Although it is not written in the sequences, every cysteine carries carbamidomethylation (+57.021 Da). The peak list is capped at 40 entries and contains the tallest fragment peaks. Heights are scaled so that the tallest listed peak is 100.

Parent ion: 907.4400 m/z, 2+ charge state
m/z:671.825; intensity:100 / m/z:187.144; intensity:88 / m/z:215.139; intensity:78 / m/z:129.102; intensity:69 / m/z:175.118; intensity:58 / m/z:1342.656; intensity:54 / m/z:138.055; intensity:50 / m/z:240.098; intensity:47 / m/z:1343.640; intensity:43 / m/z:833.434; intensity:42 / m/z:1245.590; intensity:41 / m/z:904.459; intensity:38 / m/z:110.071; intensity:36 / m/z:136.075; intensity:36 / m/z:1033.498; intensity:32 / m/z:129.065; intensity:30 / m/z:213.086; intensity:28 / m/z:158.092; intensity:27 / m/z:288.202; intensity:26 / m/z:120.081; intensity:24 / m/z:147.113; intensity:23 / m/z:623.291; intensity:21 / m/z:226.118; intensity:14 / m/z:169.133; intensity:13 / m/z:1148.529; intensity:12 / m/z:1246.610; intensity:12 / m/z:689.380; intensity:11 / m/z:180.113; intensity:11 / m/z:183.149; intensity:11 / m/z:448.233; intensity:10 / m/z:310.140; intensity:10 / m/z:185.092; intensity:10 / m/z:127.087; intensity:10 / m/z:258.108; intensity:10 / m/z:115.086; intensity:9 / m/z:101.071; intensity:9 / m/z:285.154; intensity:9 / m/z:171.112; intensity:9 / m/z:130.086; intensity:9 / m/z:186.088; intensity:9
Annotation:
immonium Q: 101.071
internal-AG: 129.065
y(1)-NH3: 158.092
internal-AV: 171.112
y(1): 175.118
internal-PD-CO: 185.092
a(2): 187.144
internal-PD: 213.086
b(2): 215.139
internal-QP: 226.118
internal-EQ-H2O: 240.098
internal-EQ: 258.108
y(2): 288.202
internal-PPD: 310.140
y(3): 448.233
y(12)(2+): 623.291
y(13)(2+): 671.825
y(6): 689.380
y(8): 833.434
y(9): 904.459
y(10): 1033.498
y(11): 1148.529
y(12): 1245.590
y(13): 1342.656
Rank 1: TLEQPPDEAGSAAVCLR (confidence 0.99)
PTMs: only the fixed ones
Molecular formula: C75H124N22O28S
Calculated mass: 1812.8676 Da
Mass error: -1.2 ppm
Bond coverage: 11 of 16
From protein: Fascin (FSCN1, Q16658)
Protein positions: 47-63
Order not shown by the fragments: T1-L2, E3-Q4, G10-S11, A12-V14

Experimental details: The sample comes from Homo sapiens. Experimental condition: strain: HUVEC (primary human umbilical vein endothelial cells); material: endothelial cells; treatment: interleukin 1-beta; extract: cytoplasmic fraction; method: Q Exactive, data-dependent acquisition, label-free. Tandem mass spectra were obtained by HCD.